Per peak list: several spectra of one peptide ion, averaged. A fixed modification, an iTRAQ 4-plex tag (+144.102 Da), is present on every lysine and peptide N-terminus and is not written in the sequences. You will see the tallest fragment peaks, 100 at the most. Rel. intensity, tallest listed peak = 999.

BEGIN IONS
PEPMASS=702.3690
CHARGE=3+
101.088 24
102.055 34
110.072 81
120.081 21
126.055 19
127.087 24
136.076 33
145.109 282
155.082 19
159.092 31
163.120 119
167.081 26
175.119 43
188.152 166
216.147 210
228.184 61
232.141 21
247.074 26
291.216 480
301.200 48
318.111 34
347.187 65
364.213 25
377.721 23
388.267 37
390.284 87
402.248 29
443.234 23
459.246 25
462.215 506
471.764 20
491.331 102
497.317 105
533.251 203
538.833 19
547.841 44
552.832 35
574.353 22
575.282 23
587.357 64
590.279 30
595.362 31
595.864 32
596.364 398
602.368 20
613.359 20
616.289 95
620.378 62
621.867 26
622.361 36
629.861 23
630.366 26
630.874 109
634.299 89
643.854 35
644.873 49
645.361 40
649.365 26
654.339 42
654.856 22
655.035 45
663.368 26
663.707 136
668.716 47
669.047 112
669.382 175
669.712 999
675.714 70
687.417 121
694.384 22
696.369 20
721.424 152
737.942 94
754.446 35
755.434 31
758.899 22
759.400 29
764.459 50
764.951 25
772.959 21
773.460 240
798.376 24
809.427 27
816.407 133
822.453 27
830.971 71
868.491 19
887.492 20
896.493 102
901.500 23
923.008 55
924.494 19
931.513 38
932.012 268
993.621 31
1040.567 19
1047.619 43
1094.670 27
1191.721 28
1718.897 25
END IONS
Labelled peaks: 102.055 = imm(E), 145.109 = whole tag, 188.152 = a1, 216.147 = b1, 247.074 = int. MD, 291.216 = y1, 318.111 = int. MDA, 347.187 = b2, 390.284 = y2, 462.215 = b3, 491.331 = y3, 497.317 = y6(2+), 533.251 = b4, 538.833 = y7-H2O(2+), 547.841 = y7(2+), 587.357 = y8-H2O(2+), 596.364 = y8(2+), 602.368 = y4-H2O, 616.289 = b5-H2O, 620.378 = y4, 630.874 = y9-H3PO4(2+), 634.299 = b5, 643.854 = b10-H3PO4(2+), 669.712 = precursor-H3PO4(3+), 687.417 = y10-H3PO4(2+), 694.384 = b11-H3PO4(2+), 696.369 = precursor-H2O(3+), 721.424 = y5, 737.942 = y11-H3PO4(2+), 758.899 = b12-H3PO4(2+), 759.400 = b12-H3PO4(2+)+i, 773.460 = y12-H3PO4(2+), 809.427 = b13-H3PO4(2+), 816.407 = b7-H3PO4, 822.453 = y12(2+), 830.971 = y13-H3PO4(2+), 896.493 = y14-H3PO4(2+), 993.621 = y6, 1094.670 = y7, 1191.721 = y8
Call: AMDATLS[Phospho]PTKTETVK (prob. 99%)
Modifications: phosphorylation on S7
Matched intensity: 68%
Cleavages seen: 13 of 14
Protein: Microtubule-actin cross-linking factor 1, isoforms 1/2/3/4 (Macf1, Q9QXZ0)
Residues: 4452-4466
Protein's organism: Mus musculus

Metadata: The origin of the sample is Mus musculus. Precursors were fragmented using HCD.